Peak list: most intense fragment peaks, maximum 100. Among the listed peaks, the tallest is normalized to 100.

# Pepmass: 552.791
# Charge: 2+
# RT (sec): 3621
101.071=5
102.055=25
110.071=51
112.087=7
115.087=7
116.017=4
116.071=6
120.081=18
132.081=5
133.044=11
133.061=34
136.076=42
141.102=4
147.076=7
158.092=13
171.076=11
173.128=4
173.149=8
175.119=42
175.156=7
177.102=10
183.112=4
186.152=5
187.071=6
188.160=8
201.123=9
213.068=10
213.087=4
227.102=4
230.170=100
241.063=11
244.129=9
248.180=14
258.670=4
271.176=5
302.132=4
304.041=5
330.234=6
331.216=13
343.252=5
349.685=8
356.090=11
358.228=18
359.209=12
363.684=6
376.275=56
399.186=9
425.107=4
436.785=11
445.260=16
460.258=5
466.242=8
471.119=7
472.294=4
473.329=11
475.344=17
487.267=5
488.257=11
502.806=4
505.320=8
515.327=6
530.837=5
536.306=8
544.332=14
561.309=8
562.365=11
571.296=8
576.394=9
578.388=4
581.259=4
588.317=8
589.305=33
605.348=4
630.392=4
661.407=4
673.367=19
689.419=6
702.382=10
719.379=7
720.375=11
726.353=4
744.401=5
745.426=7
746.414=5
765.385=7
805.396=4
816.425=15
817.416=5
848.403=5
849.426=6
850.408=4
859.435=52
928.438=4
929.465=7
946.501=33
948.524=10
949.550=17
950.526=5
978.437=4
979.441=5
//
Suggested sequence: (tmt)-QSVEADIN
Chance of being right: 75%
Close rivals: nothing close
Neutral mass: 1103.567 Da
Peak labels:
- 101.07: Imm-Q
- 102.06: Imm-E
- 133.06: y1
- 230.17: tag ion
- 330.23: a1
- 358.23: b1
- 445.26: b2
- 544.33: b3
- 673.37: b4
- 744.40: b5
- 859.44: b6

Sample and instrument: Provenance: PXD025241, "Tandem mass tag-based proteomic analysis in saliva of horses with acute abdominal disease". The sample comes from Equus caballus. Protease for the digest: trypsin. The instrument in this experiment was Q Exactive Plus.